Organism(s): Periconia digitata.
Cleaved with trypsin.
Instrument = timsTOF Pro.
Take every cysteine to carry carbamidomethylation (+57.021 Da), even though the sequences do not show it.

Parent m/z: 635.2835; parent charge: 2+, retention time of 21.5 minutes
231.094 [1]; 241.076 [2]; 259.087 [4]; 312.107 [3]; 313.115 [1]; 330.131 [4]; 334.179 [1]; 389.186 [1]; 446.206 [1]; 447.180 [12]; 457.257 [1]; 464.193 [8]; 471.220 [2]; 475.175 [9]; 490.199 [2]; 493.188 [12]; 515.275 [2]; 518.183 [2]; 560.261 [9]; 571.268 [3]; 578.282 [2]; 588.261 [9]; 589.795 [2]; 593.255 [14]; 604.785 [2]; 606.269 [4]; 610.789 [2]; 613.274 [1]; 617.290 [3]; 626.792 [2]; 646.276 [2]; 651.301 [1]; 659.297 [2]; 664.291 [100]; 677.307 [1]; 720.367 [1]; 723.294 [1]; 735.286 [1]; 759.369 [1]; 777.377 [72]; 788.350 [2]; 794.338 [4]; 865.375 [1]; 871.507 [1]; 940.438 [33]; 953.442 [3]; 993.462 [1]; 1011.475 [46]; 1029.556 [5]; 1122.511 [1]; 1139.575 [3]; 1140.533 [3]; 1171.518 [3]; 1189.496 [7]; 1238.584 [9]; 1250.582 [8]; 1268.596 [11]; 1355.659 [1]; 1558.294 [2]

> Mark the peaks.
593.255: y5; 664.291: y6; 777.377: y7; 389.186: y7++; 940.438: y8; 1011.475: y9; 1140.533: y10; 259.087: b2; 330.131: b3; 493.188: b4; 606.269: b5; 677.307: b6; 446.206: y4-H2O; 447.180: y4-NH3; 646.276: y6-H2O; 759.369: y7-H2O; 993.462: y9-H2O; 1122.511: y10-H2O; 241.076: b2-H2O; 475.175: b4-H2O; 588.261: b5-H2O; 659.297: b6-H2O; 788.350: b7-H2O; 231.094: a2; 578.282: a5

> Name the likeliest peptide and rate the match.
* EEAYIAEMDAK - 99%

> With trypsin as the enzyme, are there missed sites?
Zero missed sites.

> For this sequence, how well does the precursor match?
By calculation the m/z is 635.2870, which means an error of -5.5 ppm.